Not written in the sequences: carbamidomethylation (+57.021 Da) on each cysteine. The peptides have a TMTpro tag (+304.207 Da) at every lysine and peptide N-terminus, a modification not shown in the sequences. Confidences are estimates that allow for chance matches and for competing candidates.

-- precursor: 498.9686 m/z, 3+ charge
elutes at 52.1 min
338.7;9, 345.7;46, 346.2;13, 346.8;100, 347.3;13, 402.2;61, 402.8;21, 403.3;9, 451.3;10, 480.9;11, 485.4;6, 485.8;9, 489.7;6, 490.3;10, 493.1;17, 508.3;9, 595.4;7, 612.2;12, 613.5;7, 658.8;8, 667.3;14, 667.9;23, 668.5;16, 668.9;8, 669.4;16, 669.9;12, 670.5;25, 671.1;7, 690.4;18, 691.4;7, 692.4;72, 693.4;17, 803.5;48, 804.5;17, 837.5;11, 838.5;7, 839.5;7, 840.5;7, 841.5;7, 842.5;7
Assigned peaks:
b3++	345.7
y4++	346.8
b4++	402.2
y1	451.3
b6-H2O++	485.4
y2-H2O	490.3
parent-H2O+++	493.1
y2	508.3
y3	595.4
b3	690.4
b3 isotope	691.4
y4	692.4
y4 isotope	693.4
b4	803.5
b4 isotope	804.5
Candidate: FTHIPSGK
Match probability: 99%
Other candidates: n/a
Mods: only the fixed ones
Matched intensity: 61%
Taxon: Homo sapiens
Precursor neutral mass: 1493.884 Da

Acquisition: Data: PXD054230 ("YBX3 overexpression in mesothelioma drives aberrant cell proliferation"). Taxon: Homo sapiens. Digestion: trypsin. How were the spectra acquired? On Orbitrap Fusion Lumos, using CID. Expect fragment mass errors of up to 0.5 m/z.